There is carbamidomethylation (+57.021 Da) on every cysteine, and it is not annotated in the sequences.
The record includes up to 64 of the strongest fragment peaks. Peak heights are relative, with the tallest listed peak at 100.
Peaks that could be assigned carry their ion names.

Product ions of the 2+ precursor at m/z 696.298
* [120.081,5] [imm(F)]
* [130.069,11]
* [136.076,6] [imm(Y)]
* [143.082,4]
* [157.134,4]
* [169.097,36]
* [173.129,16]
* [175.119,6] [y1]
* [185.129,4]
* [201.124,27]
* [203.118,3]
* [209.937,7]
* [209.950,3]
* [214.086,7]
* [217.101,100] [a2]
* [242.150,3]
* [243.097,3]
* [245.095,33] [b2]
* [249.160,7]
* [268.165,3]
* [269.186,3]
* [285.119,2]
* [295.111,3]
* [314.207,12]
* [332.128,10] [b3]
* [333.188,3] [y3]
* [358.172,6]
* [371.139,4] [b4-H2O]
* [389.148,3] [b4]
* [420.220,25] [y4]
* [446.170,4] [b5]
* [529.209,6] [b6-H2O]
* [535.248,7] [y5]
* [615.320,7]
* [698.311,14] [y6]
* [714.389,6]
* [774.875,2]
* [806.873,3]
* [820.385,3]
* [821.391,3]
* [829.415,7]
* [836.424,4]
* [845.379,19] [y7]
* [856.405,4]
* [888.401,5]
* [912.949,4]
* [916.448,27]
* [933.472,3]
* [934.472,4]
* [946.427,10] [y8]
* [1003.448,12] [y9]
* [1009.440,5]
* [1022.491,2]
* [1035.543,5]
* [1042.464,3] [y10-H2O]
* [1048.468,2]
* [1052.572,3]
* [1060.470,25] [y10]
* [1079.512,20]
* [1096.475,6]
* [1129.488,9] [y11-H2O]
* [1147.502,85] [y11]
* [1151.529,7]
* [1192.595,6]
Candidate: (+26.02)-SMSGGTFYDSGTR (65%); else other (35%)
Precursor neutral mass: 1390.581 Da

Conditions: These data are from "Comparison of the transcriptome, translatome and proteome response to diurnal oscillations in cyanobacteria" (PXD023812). The analysed material came from Synechocystis sp. PCC 6803 substr. GT-I. Experimental condition: strain: PCC 6803 substrain GT-I; material: cells; medium: BG-11; setting: turbidostat photobioreactor, artificial day-night light regime, 7% CO2. The peptides result from digestion with trypsin. MS2 spectra: HCD, acquired on Q Exactive HF.